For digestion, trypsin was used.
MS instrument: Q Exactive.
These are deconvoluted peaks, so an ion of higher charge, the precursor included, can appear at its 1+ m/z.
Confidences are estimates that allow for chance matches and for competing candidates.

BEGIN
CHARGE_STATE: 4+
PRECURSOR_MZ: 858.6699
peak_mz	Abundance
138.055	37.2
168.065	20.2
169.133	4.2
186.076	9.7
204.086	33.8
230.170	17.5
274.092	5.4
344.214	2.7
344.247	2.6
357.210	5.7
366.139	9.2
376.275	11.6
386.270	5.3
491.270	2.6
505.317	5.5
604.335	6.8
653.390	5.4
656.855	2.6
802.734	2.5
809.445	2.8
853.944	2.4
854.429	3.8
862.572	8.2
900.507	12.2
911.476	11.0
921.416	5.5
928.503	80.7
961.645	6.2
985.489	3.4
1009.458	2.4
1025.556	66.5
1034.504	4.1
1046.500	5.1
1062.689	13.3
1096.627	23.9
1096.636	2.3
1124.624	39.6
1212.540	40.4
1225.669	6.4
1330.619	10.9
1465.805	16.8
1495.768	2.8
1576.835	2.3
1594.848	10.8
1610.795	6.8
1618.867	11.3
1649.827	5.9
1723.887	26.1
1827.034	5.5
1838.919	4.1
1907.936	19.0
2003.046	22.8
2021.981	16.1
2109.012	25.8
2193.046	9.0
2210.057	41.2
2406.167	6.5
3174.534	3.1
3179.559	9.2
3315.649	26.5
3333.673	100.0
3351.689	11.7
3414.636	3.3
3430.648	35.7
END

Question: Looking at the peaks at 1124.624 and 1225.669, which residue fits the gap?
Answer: The observed gap, 101.045, agrees with the residue mass of threonine (T), 101.048.

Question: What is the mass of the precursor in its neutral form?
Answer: A neutral mass of 3430.650 Da follows from (m/z − 1.00728) × 4.

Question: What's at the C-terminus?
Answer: That is lysine (K).

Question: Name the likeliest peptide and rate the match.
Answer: [TMT6plex]-RPTETNPVTSNS[Phospho]DEEC[Carbamidomethyl]NETVK[TMT6plex]EK[TMT6plex]
How sure: fairly confident, 85%
Also possible: [TMT6plex]-RPTETNPVTS[Phospho]NSDEEC[Carbamidomethyl]NETVK[TMT6plex]EK[TMT6plex] - doubtful, 15%
The peaks do not settle the modification site.

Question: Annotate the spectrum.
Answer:
whole tag 230.17
b4++ 357.21
y1+ 376.28
b1+ 386.27
y2+ 505.32
b9-H2O++ 604.34
y7++ 653.39
b10++ 656.86
y3+ 862.57
a6+ 900.51
b6-NH3+ 911.48
b6+ 928.50
y4+ 961.65
b7+ 1025.56
y5+ 1062.69
a8+ 1096.63
b8+ 1124.62
b9+ 1225.67
y8+ 1465.81
b12-H3PO4+ 1495.77
y9-H2O+ 1576.84
y9+ 1594.85
b13-H3PO4+ 1610.80
y10+ 1723.89
y11+ 1838.92
y12-H3PO4+ 1907.94
y13-H3PO4+ 2021.98
y14-H3PO4+ 2109.01
y15-H3PO4+ 2210.06
y17-H3PO4+ 2406.17

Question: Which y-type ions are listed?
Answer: y1, y2, y3, y4, y5, y7, y8, y9, y10 and y11.

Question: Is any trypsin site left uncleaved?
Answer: 1, on the C-terminal side of K21.